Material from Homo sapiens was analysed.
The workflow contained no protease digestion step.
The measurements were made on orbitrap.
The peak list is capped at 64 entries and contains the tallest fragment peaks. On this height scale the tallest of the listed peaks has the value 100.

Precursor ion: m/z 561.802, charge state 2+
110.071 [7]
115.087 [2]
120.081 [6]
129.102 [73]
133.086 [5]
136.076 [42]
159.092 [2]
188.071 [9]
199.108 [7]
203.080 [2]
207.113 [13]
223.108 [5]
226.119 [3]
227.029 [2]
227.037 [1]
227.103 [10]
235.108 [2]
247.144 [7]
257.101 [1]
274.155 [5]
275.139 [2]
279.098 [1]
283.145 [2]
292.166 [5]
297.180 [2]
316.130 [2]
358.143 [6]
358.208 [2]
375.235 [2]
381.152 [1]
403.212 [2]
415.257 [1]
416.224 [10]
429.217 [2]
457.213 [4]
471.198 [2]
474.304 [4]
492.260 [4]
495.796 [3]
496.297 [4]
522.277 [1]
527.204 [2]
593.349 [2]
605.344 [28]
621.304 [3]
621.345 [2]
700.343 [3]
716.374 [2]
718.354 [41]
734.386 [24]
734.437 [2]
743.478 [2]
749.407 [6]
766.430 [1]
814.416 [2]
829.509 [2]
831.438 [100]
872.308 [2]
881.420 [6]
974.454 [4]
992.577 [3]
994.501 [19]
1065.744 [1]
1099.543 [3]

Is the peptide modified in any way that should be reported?
No, none to report.

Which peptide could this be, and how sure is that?
1. KYPEMVSRI (confidence 0.99)

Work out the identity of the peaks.
375.235 [y_3], 474.304 [y_4], 605.344 [y_5], 734.386 [y_6], 831.438 [y_7], 416.224 [y_7^2], 994.501 [y_8], 292.166 [b_2], 358.208 [y_3-17], 716.374 [y_6-18], 814.416 [y_7-17], 274.155 [b_2-18], 275.139 [b_2-17], 199.108 [internal-PE-28], 227.103 [internal-PE], 358.143 [internal-PEM], 457.213 [internal-PEMV], 700.343 [internal-PEMVSR], 136.076 [immonium Y]

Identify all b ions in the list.
b2.

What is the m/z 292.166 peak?
mz=292.166; ion=b_2; description=the first 2 residues (KY), charge 1+